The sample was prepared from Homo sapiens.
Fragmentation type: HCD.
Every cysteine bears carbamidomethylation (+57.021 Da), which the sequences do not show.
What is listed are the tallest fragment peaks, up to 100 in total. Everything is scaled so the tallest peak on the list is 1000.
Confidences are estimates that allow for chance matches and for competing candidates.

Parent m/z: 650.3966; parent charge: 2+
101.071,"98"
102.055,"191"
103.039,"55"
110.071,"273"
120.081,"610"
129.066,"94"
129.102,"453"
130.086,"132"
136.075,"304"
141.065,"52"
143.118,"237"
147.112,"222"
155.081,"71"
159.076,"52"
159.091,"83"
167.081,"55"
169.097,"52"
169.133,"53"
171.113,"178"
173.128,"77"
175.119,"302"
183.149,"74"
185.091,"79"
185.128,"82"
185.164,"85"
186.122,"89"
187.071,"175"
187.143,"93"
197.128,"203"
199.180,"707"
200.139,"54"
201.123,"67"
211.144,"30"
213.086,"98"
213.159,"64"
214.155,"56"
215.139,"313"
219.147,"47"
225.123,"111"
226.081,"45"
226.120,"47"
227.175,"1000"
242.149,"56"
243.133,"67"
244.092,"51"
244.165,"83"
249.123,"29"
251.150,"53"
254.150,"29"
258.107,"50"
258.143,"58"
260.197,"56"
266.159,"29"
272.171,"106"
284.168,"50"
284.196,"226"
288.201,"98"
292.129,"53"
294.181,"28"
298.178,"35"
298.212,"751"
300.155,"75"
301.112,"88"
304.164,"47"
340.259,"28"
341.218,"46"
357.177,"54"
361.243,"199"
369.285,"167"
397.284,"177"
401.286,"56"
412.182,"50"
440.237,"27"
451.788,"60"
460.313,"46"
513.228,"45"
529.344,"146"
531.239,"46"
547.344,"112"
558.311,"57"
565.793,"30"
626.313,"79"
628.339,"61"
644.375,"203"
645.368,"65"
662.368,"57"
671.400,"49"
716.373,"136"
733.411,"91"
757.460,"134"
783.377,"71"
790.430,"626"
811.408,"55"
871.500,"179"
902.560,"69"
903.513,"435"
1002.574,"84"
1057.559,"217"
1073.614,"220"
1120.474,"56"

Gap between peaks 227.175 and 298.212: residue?
Subtraction gives 71.037, which matches the residue mass of alanine (A) (71.037).

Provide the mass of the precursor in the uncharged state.
1298.779 Da, obtained as 2 × (m/z − 1.00728).

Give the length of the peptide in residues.
Residues: 13.

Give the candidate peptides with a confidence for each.
LLAVIGADSVTLK - secure

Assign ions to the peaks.
b2 (227.175) | b3 (298.212) | a2 (199.180) | y8 (790.430) | y1-H2O (129.102) | y9 (903.513) | int LAV (284.196) | y1 (147.112) | y11 (1073.614) | y3 (361.243) | b4 (397.284) | a4 (369.285) | y1-NH3 (130.086) | y5 (547.344) | y7 (733.411) | y10 (1002.574) | y6 (662.368) | y2 (260.197) | int IGA (242.149) | int IGAD (357.177) | int GAD (244.092) | int AVIG (341.218) | y4 (460.313)

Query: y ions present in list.
y1, y2, y3, y4, y5, y6, y7, y8, y9, y10 and y11.

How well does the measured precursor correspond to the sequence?
The theoretical value, m/z 650.3978, yields a relative error of -1.8 ppm.

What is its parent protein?
U3 small nucleolar RNA-associated protein 6 homolog (UTP6, Q9NYH9), residues 465 to 477.